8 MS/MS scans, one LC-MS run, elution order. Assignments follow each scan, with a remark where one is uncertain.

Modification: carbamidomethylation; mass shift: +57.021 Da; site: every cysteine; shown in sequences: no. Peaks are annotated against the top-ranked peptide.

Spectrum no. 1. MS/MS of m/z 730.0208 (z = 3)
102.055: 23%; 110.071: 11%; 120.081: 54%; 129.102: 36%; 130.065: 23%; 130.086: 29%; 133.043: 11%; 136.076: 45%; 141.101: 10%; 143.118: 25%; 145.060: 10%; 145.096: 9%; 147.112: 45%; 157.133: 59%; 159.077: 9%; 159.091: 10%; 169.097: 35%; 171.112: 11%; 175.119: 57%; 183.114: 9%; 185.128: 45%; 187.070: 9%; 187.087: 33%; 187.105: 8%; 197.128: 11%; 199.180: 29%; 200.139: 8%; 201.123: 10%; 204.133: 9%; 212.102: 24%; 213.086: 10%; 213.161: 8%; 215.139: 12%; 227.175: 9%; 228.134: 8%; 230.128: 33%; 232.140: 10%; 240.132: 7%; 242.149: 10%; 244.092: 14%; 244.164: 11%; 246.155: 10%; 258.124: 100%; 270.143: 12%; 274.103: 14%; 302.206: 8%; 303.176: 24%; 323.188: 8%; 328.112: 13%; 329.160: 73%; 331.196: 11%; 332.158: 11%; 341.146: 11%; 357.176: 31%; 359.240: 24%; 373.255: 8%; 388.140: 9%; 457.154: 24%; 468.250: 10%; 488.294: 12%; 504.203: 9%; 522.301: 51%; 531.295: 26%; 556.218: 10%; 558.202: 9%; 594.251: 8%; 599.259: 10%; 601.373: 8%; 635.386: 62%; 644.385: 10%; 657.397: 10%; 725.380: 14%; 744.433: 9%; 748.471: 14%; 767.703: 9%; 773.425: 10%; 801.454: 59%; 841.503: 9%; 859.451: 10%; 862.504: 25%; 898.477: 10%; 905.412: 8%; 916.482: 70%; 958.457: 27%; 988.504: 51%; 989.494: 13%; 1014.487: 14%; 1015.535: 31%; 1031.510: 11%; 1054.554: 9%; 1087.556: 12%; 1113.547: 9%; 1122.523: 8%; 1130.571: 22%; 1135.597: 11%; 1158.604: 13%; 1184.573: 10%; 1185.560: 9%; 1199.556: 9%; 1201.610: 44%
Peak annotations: 175.119 = y1 | 373.255 = y3 | 657.397 = y6 | 744.433 = y7 | 801.454 = y8 | 916.482 = y9 | 1015.535 = y10 | 898.477 = y9-18 | 599.259 = b6-18 | 145.096 = a2 | 102.055 = immonium E
Best match: TADDLTPDDEVVDGSGNIVVR isolated at M+1
Match confidence: high
Lower-ranked matches: none found
PTMs: none
Elemental formula: C90H147N25O38
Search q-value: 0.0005

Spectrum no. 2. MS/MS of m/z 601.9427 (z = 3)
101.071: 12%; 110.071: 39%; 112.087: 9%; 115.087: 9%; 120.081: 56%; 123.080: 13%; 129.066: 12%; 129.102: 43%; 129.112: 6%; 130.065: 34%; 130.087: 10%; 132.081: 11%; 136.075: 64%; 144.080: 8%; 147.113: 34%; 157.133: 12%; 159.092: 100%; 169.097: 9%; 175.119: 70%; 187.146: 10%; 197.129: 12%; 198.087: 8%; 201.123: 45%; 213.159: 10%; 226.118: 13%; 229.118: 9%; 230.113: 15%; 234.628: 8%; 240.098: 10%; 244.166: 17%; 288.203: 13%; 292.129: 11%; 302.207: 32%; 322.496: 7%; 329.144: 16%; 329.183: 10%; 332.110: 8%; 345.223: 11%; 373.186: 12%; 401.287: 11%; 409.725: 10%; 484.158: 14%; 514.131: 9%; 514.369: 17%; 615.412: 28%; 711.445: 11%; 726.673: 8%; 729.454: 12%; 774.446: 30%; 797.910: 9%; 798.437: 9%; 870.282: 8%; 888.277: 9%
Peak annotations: 175.119 = y1 | 288.203 = y2 | 401.287 = y3 | 514.369 = y4 | 615.412 = y5 | 729.454 = y6 | 484.158 = b4 | 888.277 = b8 | 711.445 = y6-18 | 870.282 = b8-18 | 329.183 = int(NTL) | 110.071 = immonium H | 112.087 = immonium R-17 | 129.112 = immonium R | 159.092 = immonium W
Best match: DCHASDDSWNTLILR isolated at M+1
Match confidence: very high
Lower-ranked matches: none found
PTMs: only the fixed ones
Elemental formula: C75H115N23O27S
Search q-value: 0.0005

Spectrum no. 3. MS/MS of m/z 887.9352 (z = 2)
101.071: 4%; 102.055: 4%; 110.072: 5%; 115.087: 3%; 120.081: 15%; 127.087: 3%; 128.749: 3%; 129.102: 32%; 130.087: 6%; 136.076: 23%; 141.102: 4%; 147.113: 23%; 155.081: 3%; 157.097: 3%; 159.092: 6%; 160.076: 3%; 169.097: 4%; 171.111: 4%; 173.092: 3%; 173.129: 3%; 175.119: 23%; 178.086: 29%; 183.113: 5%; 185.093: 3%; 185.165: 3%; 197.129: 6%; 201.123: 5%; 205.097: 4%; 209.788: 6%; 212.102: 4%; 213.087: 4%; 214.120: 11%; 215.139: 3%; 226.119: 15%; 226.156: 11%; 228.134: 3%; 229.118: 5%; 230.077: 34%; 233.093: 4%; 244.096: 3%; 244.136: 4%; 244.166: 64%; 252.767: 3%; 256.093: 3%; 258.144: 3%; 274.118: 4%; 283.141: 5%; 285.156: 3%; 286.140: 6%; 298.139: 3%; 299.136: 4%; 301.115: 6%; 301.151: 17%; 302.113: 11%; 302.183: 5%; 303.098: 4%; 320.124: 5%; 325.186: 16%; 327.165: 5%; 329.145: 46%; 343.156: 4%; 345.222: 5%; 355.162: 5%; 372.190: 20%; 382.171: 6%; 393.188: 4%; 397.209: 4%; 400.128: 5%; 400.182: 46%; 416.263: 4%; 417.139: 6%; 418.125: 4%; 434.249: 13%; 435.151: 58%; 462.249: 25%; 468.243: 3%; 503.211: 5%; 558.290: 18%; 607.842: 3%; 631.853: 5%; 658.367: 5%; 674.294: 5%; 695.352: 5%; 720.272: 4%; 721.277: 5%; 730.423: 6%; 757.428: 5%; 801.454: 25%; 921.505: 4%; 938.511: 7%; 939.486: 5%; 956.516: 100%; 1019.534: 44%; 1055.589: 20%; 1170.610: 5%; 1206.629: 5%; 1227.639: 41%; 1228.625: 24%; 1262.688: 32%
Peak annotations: 175.119 = y1 | 345.222 = y3 | 416.263 = y4 | 730.423 = y7 | 956.516 = y9 | 1055.589 = y10 | 1170.610 = y11 | 1227.639 = y12 | 320.124 = b2 | 435.151 = b3 | 938.511 = y9-18 | 939.486 = y9-17 | 302.113 = b2-18 | 303.098 = b2-17 | 417.139 = b3-18 | 418.125 = b3-17 | 178.086 = a1 | 286.140 = int(DIG) | 400.182 = int(NDIG) | 101.071 = immonium Q | 102.055 = immonium E | 136.076 = immonium Y
Best match: (+42.01)-YNDIGDVPESVQAGIR
Match confidence: high
Lower-ranked matches: none found
PTMs: acetylation on the N-terminus
Elemental formula: C76H119N21O28
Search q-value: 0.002

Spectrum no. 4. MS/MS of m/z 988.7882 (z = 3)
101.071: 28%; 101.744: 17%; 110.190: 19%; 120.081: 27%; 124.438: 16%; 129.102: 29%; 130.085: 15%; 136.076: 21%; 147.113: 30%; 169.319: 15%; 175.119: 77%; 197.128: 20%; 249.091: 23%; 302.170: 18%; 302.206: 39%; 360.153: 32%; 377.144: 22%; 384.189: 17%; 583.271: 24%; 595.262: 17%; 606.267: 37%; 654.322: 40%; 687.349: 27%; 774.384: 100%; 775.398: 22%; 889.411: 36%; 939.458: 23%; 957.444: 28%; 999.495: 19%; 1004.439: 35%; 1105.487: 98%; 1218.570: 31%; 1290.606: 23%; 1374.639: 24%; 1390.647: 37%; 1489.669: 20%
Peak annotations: 175.119 = y1 | 687.349 = y5 | 774.384 = y6 | 889.411 = y7 | 1004.439 = y8 | 1105.487 = y9 | 1218.570 = y10 | 1390.647 = y12 | 249.091 = b2 | 377.144 = b3 | 101.071 = immonium Q | 136.076 = immonium Y
Best match: M(+15.99)TQYQYNLNTSNVTALTDDSPTWQR isolated at M+1
Match confidence: moderate
Lower-ranked matches: none found

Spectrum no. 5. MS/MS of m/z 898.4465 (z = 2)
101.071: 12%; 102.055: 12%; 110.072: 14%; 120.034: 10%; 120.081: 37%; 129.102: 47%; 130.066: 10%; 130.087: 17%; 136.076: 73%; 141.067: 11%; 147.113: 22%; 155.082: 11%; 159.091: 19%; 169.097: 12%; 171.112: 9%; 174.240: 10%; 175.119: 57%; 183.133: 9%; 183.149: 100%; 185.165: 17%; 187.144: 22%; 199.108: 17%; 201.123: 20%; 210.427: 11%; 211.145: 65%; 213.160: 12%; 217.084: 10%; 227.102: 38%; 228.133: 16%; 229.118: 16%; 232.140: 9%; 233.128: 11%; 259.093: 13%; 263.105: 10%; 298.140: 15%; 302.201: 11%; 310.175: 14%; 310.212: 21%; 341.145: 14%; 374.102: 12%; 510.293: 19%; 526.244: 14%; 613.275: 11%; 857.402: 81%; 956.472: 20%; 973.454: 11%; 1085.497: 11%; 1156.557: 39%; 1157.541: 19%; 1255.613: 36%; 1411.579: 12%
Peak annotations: 147.113 = y1 | 310.175 = y2 | 526.244 = y4 | 613.275 = y5 | 857.402 = y7 | 956.472 = y8 | 1085.497 = y9 | 1156.557 = y10 | 1255.613 = y11 | 259.093 = b2 | 129.102 = y1-18 | 130.087 = y1-17 | 102.055 = a1 | 298.140 = int(EAP) | 310.212 = int(PIV) | 510.293 = int(PIVAE) | 120.081 = immonium F | 136.076 = immonium Y
Best match: EEAPIVAEVPFSSEYK isolated at M+1
Match confidence: very high
Lower-ranked matches: none found
PTMs: none
Elemental formula: C82H123N17O28
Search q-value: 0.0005

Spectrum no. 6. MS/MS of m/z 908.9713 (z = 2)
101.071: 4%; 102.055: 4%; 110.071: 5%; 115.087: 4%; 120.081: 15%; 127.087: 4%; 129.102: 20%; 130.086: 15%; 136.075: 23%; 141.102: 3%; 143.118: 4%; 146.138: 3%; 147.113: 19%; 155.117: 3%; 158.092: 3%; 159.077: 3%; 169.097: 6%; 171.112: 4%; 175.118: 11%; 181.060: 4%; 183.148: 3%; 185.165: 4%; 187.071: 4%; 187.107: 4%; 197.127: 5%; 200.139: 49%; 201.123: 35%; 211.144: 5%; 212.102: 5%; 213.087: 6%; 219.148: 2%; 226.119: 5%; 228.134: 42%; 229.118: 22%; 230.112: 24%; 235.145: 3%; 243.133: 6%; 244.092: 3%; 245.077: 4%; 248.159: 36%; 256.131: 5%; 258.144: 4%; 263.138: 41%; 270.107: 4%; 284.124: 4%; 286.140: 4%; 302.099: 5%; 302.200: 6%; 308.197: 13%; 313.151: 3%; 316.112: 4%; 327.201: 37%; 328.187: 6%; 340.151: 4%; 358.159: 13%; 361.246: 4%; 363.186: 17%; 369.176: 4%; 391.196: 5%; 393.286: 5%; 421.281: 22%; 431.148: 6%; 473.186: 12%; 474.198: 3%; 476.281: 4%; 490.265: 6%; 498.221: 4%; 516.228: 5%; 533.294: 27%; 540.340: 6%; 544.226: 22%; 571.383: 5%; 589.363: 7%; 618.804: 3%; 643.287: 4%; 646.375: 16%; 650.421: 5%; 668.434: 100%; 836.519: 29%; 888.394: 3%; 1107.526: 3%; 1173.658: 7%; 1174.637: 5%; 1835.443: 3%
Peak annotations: 147.113 = y1 | 248.159 = y2 | 361.246 = y3 | 571.383 = y5 | 668.434 = y6 | 836.519 = y8 | 1173.658 = y11 | 229.118 = b2 | 358.159 = b3 | 473.186 = b4 | 544.226 = b5 | 643.287 = b6 | 129.102 = y1-18 | 130.086 = y1-17 | 650.421 = y6-18 | 340.151 = b3-18 | 201.123 = a2 | 516.228 = a5 | 258.144 = int(AVS) | 286.140 = int(DAV) | 308.197 = int(PPL) | 316.112 = int(EDA) | 421.281 = int(PPLI) | 102.055 = immonium E | 136.075 = immonium Y
Best match: DLEDAVSSYPAPPLITK isolated at M+1
Match confidence: very high
Lower-ranked matches: none found
PTMs: none
Elemental formula: C82H130N18O28
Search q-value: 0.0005

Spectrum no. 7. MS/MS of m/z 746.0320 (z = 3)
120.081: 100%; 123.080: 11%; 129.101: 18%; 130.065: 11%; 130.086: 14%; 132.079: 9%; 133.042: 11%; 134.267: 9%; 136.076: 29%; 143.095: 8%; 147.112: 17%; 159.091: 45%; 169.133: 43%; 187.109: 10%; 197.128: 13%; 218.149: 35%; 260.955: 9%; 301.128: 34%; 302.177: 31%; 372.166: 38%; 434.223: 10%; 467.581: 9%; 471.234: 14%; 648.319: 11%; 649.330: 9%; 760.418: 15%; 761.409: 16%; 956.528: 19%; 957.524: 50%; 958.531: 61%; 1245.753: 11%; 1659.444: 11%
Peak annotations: 147.112 = y1 | 218.149 = y2 | 434.223 = y4 | 648.319 = y6 | 761.409 = y7 | 957.524 = y9 | 301.128 = b2 | 372.166 = b3 | 471.234 = b4 | 129.101 = y1-18 | 130.086 = y1-17 | 169.133 = int(PV-28) | 197.128 = int(PV) | 120.081 = immonium F | 133.042 = immonium C(cam) | 159.091 = immonium W | 958.531 = y9 13C
Best match: WNAVISGFENCPVLDVTN(+0.98)AK isolated at M+1
Match confidence: high
Lower-ranked matches: none found
PTMs: deamidation on N18
Elemental formula: C99H151N25O32S

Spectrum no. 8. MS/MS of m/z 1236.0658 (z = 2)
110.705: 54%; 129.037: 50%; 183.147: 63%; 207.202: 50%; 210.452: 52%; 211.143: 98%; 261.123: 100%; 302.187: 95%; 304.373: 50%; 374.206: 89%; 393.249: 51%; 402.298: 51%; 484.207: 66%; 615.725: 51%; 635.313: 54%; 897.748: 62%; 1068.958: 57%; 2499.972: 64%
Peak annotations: 635.313 = y5 | 261.123 = b2 | 374.206 = b3
Best match: YPIVTIEDPFDQDDWTNWSK isolated at M+2
Match confidence: low
Lower-ranked matches: none found

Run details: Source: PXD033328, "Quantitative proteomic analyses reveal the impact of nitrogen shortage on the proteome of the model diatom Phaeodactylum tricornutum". The sample originates from Phaeodactylum tricornutum. The study provides a reference proteome of the model diatom Phaeodactylum tricornutum under nitrogen shortage. Cells were grown for 7 days in triplicate flasks in nitrogen-rich (10N10P) or nitrate-free (00N10P) artificial seawater medium, and proteomes were compared by label-free quantitative proteomics. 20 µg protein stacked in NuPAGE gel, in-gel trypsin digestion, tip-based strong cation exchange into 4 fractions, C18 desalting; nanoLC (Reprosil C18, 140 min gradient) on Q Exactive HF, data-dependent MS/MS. Sample conditions: strain: Pt1 CCMP2561; material: cells; time: 7 days. Enzyme used for proteolysis: trypsin. Spectra from Q Exactive HF, fragmentation method HCD.